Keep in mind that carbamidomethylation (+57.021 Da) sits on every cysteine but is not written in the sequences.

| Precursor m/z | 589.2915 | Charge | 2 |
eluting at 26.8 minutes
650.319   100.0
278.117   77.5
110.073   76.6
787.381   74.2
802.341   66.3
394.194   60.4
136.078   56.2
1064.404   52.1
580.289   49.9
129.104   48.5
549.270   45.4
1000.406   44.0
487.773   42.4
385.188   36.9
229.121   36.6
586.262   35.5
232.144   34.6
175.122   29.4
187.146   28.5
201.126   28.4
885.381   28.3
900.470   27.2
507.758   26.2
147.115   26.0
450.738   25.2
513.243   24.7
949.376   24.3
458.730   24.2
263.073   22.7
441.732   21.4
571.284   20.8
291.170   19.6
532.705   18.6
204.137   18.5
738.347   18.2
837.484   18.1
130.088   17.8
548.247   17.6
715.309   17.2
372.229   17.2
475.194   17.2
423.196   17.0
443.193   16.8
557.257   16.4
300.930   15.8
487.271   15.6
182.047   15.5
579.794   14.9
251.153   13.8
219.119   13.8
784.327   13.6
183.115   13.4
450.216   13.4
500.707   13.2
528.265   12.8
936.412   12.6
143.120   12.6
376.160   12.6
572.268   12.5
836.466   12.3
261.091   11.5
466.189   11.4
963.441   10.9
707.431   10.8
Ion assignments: 650.319: y6, 278.117: b2, 110.073: imm(H), 787.381: y7, 394.194: y7^2, 136.078: imm(Y), 580.289: prec-H2O^2, 549.270: y5, 385.188: y7-H2O^2, 232.144: y2, 175.122: y1, 900.470: y8, 507.758: y9^2, 450.738: y8^2, 441.732: y8-H2O^2, 251.153: internal LH, 528.265: b4, 261.091: b2-NH3
Peptide call: YNLHTSTEGR (99%)
Modifications: none | Formula: C49H76N16O18 | Mass error: +13.7 ppm | Share of listed intensity explained: 44% | Backbone bonds with an ion: 7 of 9 | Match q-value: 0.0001 | Protein: LacI family DNA-binding transcriptional regulator (RAK27_02820, A0AAW9JPS0) | Position in protein: 213-222 | Species: Carnobacterium maltaromaticum
Further peaks fit a co-eluting peptide: IDM(ox)SEYM(ox)EK, 2+, precursor 589.25. Ions: 147.115: y1, 229.121: b2, 376.160: b3, 423.196: y3, 586.262: y4, 715.309: y5, 802.341: y6, 949.376: y7, 1064.404: y8

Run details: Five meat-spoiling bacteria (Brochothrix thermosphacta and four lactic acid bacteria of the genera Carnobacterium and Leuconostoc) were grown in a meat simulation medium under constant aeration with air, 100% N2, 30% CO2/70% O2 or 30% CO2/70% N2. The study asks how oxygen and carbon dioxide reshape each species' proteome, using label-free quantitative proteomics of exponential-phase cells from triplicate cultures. Experimental condition: material: bacterial cells; medium: meat simulation medium; time: exponential growth phase. Proteolytic enzyme: trypsin. MS/MS on Q Exactive HF-X, fragmentation by HCD.